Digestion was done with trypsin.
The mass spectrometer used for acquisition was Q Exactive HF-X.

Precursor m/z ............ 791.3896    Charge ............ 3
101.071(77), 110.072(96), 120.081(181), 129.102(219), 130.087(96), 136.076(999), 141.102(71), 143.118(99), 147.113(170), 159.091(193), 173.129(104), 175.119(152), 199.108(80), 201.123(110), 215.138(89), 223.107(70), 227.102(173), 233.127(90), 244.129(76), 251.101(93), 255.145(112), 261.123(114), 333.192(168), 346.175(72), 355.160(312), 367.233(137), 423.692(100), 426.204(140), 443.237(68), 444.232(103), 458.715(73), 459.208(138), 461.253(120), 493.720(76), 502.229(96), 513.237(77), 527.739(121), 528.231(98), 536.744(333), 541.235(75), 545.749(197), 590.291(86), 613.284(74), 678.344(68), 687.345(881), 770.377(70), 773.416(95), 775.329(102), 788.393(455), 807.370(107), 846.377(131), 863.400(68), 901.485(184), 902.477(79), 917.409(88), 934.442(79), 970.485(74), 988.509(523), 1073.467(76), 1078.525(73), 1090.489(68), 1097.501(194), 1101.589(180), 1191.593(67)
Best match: [Carbamidomethyl]-QSNNKYAASSYLSLTPEQWK 45% / QSNNK[Carbamidomethyl]YAASSYLSLTPEQWK 15%
These differ only in where the modification sits.
What each peak is for the first candidate: 147.113 (y1); 333.192 (y2); 461.253 (y3); 590.291 (y4); 687.345 (y5); 788.393 (y6); 901.485 (y7); 988.509 (y8); 1101.589 (y9); 863.400 (b7); 934.442 (b8); 129.102 (y1-H2O); 130.087 (y1-NH3); 443.237 (y3-H2O); 770.377 (y6-H2O); 775.329 (b6-NH3); 846.377 (b7-NH3); 423.692 (b7-NH3^2); 917.409 (b8-NH3); 458.715 (b8-H2O^2); 459.208 (b8-NH3^2); 502.229 (b9-H2O^2); 1090.489 (b10-H2O); 545.749 (b10-H2O^2); 173.129 (internal LS-CO); 199.108 (internal TP); 201.123 (internal LS); 215.138 (internal LT); 223.107 (internal SY-CO); 227.102 (internal PE); 251.101 (internal SY); 355.160 (internal PEQ); 101.071 (immonium Q); 136.076 (immonium Y); 159.091 (immonium W)